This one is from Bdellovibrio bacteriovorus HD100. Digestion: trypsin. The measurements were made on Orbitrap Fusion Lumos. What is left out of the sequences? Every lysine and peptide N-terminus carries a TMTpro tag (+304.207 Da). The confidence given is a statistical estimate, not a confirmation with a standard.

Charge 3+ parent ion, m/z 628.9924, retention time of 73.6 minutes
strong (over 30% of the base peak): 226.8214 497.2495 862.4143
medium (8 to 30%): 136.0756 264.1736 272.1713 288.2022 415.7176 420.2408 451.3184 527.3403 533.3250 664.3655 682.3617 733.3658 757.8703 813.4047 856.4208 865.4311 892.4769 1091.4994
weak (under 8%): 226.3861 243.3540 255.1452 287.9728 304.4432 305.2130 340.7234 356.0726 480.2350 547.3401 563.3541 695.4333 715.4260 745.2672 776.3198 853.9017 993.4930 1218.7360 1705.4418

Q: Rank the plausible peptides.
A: DLMLDYMGDRVPR (0.99)

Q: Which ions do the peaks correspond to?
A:
mz,ion
136.0756,Imm-Y
255.1452,y2-NH3
264.1736,y4²⁺
272.1713,y2
305.2130,whole tag
415.7176,y7²⁺
420.2408,b1
497.2495,y8²⁺
527.3403,y4
533.3250,b2
664.3655,b3
682.3617,y6-NH3
733.3658,y12²⁺
757.8703,b10²⁺
813.4047,y7-NH3
892.4769,b5
993.4930,y8
1091.4994,y9-NH3

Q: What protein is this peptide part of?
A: ATP-dependent RNA helicase (deaD, Q6MN50), residues 490 to 502.

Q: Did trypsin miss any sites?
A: It contains 1, located after R10.